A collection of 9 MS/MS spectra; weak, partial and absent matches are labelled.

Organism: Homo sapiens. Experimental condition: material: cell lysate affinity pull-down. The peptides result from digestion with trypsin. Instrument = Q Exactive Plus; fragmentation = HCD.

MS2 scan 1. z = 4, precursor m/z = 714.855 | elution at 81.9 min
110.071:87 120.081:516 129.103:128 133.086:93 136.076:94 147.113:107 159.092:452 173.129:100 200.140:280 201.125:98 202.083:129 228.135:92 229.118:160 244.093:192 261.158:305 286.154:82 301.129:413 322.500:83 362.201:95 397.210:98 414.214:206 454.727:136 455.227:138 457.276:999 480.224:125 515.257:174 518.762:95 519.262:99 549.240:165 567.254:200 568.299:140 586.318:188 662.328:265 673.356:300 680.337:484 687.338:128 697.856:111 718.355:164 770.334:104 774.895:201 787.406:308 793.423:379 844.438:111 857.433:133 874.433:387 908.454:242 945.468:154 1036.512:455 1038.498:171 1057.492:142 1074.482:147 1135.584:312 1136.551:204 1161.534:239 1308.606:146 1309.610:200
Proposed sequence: VHNESILDQVWNIFSEASNSEPVNK
ID confidence: 90%
Formula: C125H190N34O43 | Organism: Homo sapiens
Annotated peaks:
110.071,imm H
120.081,imm F
129.103,y1-H2O
147.113,y1
159.092,imm W
173.129,int(SI-CO)
200.140,int(QV-CO)
201.125,int(SI)
202.083,int(SN)
228.135,int(QV)
229.118,int(LD)
244.093,int(NE)
261.158,y2
286.154,int(VW)
301.129,int(WN)
397.210,b7²⁺
414.214,int(QVW)
454.727,b8²⁺
455.227,b8²⁺ M+1
457.276,y4
480.224,b4
518.762,b9²⁺
519.262,b9²⁺ M+1
549.240,b5-H2O
567.254,b5
568.299,b10²⁺
586.318,y5
662.328,b6-H2O
673.356,y6
680.337,b6
718.355,b12²⁺
774.895,b13²⁺
787.406,y7
793.423,b7
874.433,y8
908.454,b8
945.468,y9
1036.512,b9
1057.492,y10-NH3
1135.584,b10
1136.551,y20-H2O²⁺
1161.534,y11
1308.606,y12
1309.610,y12 M+1

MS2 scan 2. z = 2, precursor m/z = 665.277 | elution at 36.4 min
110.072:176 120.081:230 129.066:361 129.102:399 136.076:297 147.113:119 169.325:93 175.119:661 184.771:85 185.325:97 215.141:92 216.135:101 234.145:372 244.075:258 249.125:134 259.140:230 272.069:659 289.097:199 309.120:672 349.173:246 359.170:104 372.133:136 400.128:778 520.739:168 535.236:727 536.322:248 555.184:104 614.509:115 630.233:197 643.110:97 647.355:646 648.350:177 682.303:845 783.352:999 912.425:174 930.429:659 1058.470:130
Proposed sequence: (-17.03)-QC(+57.02)QFTFGEDSK
ID confidence: 99%
Formula: C57H80N14O21S | Organism: Homo sapiens
Annotated peaks:
120.081,imm F
129.102,y1-H2O
147.113,y1
216.135,y2-H2O
234.145,y2
244.075,a2
249.125,int(FT)
272.069,b2
289.097,int(C(+57.02)Q)
349.173,y3
372.133,a3
400.128,b3
520.739,y9-H2O²⁺
535.236,y5
630.233,b5-H2O
682.303,y6
783.352,y7
930.429,y8
1058.470,y9

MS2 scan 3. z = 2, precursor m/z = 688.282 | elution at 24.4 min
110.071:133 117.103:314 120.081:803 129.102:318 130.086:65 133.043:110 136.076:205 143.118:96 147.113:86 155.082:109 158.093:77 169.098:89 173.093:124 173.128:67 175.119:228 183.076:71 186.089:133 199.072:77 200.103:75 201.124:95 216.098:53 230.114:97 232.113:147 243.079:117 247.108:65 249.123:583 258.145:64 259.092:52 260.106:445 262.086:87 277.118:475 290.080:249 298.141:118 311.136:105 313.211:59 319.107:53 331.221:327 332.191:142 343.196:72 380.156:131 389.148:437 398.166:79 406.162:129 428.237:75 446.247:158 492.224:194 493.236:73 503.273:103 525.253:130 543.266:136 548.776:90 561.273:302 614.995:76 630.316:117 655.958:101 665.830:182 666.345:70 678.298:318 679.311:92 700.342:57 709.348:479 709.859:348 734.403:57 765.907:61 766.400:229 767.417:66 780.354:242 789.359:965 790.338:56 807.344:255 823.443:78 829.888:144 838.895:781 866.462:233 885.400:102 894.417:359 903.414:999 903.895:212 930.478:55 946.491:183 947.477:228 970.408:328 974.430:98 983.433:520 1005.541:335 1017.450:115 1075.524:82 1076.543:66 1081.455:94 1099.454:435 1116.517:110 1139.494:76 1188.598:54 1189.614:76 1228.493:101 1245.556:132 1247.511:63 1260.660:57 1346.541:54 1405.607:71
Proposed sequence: FEEYEWC(+57.02)GQK
ID confidence: 99%
Formula: C62H82N14O20S | Organism: Homo sapiens
Annotated peaks:
120.081,imm F
129.102,y1-H2O
130.086,y1-NH3
133.043,imm C(cam)
136.076,imm Y
147.113,y1
249.123,a2
258.145,y2-NH3
277.118,b2
332.191,y3
406.162,b3
492.224,y4
678.298,y5
807.344,y6
970.408,y7
1099.454,y8
1228.493,y9

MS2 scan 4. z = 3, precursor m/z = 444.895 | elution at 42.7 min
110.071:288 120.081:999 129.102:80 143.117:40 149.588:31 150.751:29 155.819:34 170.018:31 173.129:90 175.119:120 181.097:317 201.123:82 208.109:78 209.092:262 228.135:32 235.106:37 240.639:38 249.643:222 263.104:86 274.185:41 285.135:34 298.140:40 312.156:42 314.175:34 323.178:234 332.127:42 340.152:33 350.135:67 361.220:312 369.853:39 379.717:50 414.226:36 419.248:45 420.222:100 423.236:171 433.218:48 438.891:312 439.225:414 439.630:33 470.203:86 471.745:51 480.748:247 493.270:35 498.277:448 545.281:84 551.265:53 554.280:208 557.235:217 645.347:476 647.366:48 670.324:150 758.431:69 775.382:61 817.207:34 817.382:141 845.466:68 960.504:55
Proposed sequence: QPFDSIFHSVR
ID confidence: 99%
Formula: C61H89N17O17 | Organism: Homo sapiens
Annotated peaks:
110.071,imm H
120.081,imm F
173.129,int(SI-CO)
175.119,y1
201.123,int(SI)
208.109,b2-H2O
209.092,b2-NH3
235.106,int(FD-CO)
240.639,y4-H2O²⁺
249.643,y4²⁺
263.104,int(FD)
274.185,y2
285.135,int(FH)
314.175,y5-H2O²⁺
323.178,y5²⁺
332.127,int(FDS-H2O)
350.135,int(FDS)
361.220,y3
379.717,y6²⁺
414.226,y7-H2O²⁺
423.236,y7²⁺
438.891,parent-H2O³⁺
439.225,parent-NH3³⁺
470.203,b4-H2O
471.745,y8-H2O²⁺
480.748,y8²⁺
498.277,y4
545.281,y9-H2O²⁺
554.280,y9²⁺
557.235,b5-H2O
645.347,y5
670.324,b6-H2O
758.431,y6
817.382,b7-H2O
845.466,y7
960.504,y8

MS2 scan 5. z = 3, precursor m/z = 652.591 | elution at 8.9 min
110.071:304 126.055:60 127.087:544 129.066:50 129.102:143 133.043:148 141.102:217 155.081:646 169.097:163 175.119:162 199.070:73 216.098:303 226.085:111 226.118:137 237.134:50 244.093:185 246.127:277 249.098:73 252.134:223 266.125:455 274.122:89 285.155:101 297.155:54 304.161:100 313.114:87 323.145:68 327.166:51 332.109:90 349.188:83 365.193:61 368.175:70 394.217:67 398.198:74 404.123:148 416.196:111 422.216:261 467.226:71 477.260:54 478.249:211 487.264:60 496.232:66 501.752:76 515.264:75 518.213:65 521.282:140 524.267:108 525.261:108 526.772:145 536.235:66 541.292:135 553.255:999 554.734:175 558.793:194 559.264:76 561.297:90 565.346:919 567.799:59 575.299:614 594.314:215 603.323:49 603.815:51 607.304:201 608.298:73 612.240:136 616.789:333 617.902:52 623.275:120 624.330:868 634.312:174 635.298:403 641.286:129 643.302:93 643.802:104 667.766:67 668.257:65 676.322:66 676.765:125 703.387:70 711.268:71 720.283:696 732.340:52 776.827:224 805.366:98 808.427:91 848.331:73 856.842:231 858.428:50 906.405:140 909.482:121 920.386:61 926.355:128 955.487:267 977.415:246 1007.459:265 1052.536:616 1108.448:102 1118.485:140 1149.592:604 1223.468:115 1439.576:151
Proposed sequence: NEC(+57.02)ISEDMGDEDKEER
ID confidence: 99%
Formula: C74H118N22O36S2 | Organism: Homo sapiens
Annotated peaks:
133.043,imm C(cam)
175.119,y1
216.098,a2
226.085,b2-H2O
244.093,b2
304.161,y2
332.109,int(SED)
404.123,b3
554.734,y9²⁺
561.297,y4
612.240,y10²⁺
667.766,y11-H2O²⁺
668.257,y11-NH3²⁺
676.322,y5
676.765,y11²⁺
711.268,y12-H2O²⁺
720.283,y12²⁺
776.827,y13²⁺
805.366,y6
848.331,y14-NH3²⁺
856.842,y14²⁺
920.386,y7
977.415,y8
1108.448,y9
1223.468,y10
1439.576,y12

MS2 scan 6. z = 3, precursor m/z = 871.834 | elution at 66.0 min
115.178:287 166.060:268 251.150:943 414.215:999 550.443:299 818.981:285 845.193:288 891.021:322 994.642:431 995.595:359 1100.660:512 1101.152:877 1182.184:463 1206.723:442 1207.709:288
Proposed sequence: IHYPLPLPYQGKPDPVVLQGIIR
ID confidence: 60%
Annotated peaks:
251.150,b2
414.215,b3
994.642,y9
995.595,y18²⁺
1100.660,y20²⁺
1101.152,y20²⁺ M+1
1182.184,y21²⁺
1206.723,y11

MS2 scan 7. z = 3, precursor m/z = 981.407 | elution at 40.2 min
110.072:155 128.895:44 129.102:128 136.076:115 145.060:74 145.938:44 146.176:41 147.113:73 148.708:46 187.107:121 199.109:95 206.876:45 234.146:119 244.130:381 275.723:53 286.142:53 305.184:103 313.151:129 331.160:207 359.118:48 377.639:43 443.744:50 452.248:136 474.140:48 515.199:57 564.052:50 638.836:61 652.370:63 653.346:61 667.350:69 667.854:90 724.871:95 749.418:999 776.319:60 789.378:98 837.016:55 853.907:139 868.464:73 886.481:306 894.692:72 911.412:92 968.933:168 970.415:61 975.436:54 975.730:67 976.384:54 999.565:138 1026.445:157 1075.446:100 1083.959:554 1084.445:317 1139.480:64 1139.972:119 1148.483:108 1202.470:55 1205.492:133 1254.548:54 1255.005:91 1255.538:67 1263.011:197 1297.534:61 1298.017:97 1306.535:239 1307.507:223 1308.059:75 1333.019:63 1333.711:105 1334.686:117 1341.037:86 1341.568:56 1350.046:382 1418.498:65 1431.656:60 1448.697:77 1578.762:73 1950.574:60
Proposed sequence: SGVSSDNEDDDDEEDGNYLHPSLFASK
ID confidence: 99%
Formula: C121H176N32O54 | Organism: Homo sapiens
Annotated peaks:
110.072,imm H
129.102,y1-H2O
136.076,imm Y
145.060,b2
147.113,y1
187.107,int(VS)
234.146,y2
244.130,b3
305.184,y3
313.151,b4-H2O
331.160,b4
359.118,int(DNE)
443.744,y8²⁺
452.248,y4
638.836,y11²⁺
652.370,y6
667.350,y12²⁺
667.854,y12²⁺ M+1
724.871,y13²⁺
749.418,y7
776.319,b8
789.378,y14²⁺
853.907,y15²⁺
868.464,y8-H2O
886.481,y8
911.412,y16²⁺
968.933,y17²⁺
975.730,parent-NH3³⁺
999.565,y9
1026.445,y18²⁺
1075.446,y19-NH3²⁺
1083.959,y19²⁺
1139.480,y20-H2O²⁺
1139.972,y20-NH3²⁺
1148.483,y20²⁺
1205.492,y21²⁺
1263.011,y22²⁺
1297.534,y23-H2O²⁺
1298.017,y23-NH3²⁺
1306.535,y23²⁺
1333.711,y12
1341.037,y24-H2O²⁺
1350.046,y24²⁺
1448.697,y13

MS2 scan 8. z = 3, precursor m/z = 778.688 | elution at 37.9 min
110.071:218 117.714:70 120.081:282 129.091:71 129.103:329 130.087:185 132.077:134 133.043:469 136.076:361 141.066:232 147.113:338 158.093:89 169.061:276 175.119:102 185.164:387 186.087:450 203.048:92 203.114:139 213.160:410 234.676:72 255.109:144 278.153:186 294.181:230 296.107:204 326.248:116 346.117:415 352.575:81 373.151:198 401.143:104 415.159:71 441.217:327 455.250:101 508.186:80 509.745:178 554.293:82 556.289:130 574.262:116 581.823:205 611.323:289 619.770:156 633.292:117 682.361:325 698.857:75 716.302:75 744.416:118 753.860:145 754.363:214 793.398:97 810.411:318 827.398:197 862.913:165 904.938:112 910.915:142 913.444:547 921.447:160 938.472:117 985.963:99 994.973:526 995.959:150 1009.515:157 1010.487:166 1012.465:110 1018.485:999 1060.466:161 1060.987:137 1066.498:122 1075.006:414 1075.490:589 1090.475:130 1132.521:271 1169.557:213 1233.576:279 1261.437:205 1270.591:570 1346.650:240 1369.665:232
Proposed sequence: ANC(+57.02)YTAFHVTC(+57.02)AQQAGLYMK
ID confidence: 99%
Formula: C101H152N28O30S3 | Organism: Homo sapiens
Annotated peaks:
110.071,imm H
120.081,imm F
129.103,y1-H2O
130.087,y1-NH3
133.043,imm C(cam)
136.076,imm Y
147.113,y1
158.093,a2
169.061,b2-NH3
186.087,b2
278.153,y2
346.117,b3
441.217,y3
554.293,y4
574.262,b10-H2O²⁺
611.323,y5
682.361,y6
753.860,y13²⁺
754.363,y13²⁺ M+1
793.398,y7-NH3
810.411,y7
827.398,y14²⁺
862.913,y15²⁺
904.938,y16-NH3²⁺
913.444,y16²⁺
921.447,y8-NH3
938.472,y8
985.963,y17-H2O²⁺
994.973,y17²⁺
1009.515,y9
1169.557,y10
1270.591,y11
1369.665,y12

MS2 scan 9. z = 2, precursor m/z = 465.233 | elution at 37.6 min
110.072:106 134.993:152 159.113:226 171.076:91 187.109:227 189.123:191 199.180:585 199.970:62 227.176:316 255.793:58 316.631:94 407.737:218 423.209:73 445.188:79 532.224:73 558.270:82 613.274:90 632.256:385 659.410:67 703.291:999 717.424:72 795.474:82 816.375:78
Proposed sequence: LLM(+15.99)DHER
ID confidence: 50%
Annotated peaks:
110.072,imm H
199.180,a2
227.176,b2
423.209,y3-H2O
703.291,y5
816.375,y6